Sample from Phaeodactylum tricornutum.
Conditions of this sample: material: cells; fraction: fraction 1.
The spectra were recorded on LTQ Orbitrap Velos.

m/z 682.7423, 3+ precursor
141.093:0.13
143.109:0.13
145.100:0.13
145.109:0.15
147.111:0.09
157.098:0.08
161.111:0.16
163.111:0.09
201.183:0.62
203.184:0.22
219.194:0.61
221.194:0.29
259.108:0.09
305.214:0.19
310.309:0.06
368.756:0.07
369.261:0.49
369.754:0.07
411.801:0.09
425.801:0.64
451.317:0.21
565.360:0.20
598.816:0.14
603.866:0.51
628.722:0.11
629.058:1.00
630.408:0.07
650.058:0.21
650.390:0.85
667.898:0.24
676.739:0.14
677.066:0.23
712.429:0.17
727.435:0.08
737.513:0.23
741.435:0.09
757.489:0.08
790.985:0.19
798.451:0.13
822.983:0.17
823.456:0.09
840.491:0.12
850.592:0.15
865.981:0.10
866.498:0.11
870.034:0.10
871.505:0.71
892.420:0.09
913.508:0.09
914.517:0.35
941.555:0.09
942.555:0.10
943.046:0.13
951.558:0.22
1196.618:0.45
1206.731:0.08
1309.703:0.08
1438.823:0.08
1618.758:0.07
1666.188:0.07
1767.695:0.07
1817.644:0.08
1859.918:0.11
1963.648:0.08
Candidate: (itraq8)-K(itraq8)LPGSDQFNK(itraq8)
Posterior probability: 99%
Formula: C71[13C]21H152N23[15N]3O25
Calculated monoisotopic mass: 2045.2038 Da
Fragment annotation: y1 = 451.32, y2 = 565.36, y3 = 712.43, y4 = 840.49, y8 = 1196.62, y8²⁺ = 598.82, y9 = 1309.70, b1 = 737.51, b1²⁺ = 369.26, b2 = 850.59, b2²⁺ = 425.80, b6 = 1206.73, b6²⁺ = 603.87, b7²⁺ = 667.90, b8²⁺ = 741.44, b9²⁺ = 798.45, y4-NH3 = 823.46, prec-H2O³⁺ = 676.74, prec-NH3³⁺ = 677.07, intact tag = 305.21